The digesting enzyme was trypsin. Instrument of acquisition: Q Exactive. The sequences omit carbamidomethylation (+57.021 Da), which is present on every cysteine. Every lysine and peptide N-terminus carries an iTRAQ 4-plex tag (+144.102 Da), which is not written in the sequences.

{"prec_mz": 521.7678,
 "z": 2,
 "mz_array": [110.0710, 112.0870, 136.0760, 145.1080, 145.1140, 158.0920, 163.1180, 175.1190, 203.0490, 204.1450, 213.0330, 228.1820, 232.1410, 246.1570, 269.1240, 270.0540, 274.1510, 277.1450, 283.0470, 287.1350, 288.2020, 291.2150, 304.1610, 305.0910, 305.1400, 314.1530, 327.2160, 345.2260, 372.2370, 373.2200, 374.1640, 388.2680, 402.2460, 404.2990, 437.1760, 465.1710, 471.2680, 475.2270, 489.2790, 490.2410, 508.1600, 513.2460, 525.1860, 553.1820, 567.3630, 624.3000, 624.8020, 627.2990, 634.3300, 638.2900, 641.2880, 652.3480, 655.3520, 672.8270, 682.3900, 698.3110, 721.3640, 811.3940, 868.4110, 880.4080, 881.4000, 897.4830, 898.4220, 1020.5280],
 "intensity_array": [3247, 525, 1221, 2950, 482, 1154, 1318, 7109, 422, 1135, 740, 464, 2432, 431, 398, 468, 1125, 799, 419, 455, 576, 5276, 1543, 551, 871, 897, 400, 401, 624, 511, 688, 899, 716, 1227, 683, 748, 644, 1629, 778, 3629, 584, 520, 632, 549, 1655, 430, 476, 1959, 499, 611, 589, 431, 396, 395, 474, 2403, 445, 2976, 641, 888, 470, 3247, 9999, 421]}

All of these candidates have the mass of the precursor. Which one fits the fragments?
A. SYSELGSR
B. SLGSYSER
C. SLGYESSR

Selected: B, SLGSYSER.

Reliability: 99%
Matched peaks: 175.1190: y1 +R, 304.1610: y2 +E, 641.2880: y5 +SYS, 698.3110: y6 +G, 811.3940: y7 +L, 232.1410: b1 +S, 345.2260: b2 +L, 402.2460: b3 +G, 489.2790: b4 +S, 652.3480: b5 +Y, 868.4110: b7 +SE, 158.0920: y1-NH3, 287.1350: y2-NH3, 374.1640: y3-NH3, 327.2160: b2-H2O, 471.2680: b4-H2O, 634.3300: b5-H2O, 721.3640: b6-H2O, 204.1450: a1, 112.0870: imm R-NH3, 136.0760: imm Y, 145.1080: tag ion